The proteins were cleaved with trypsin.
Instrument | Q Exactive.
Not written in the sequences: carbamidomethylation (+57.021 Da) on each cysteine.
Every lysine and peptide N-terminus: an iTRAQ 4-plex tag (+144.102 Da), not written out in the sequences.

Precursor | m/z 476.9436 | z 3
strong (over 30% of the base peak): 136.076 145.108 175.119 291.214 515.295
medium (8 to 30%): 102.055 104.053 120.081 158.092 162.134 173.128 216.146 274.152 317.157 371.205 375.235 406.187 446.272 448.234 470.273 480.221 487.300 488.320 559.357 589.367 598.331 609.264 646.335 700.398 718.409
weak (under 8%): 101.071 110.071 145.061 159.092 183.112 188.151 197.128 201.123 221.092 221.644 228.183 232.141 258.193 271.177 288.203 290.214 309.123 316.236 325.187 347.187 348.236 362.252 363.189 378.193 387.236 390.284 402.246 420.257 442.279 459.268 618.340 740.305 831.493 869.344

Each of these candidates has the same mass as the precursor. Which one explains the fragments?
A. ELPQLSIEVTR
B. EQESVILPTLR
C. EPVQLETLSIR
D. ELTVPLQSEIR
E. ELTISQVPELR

C
Matching b and y ions: 4 for A, 3 for B, 11 for C, 4 for D and 4 for E.

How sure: confident
Annotated peaks:
ion	m/z
immonium Q	101.071
immonium E	102.055
intact tag	145.108
y1-NH3	158.092
y1	175.119
y2-NH3	271.177
b1	274.152
y2	288.203
internal PVQ	325.187
b2	371.205
y3	375.235
a3	442.279
b3	470.273
y4	488.320
y5	589.367
b4	598.331
y6-H2O	700.398
y6	718.409
y7	831.493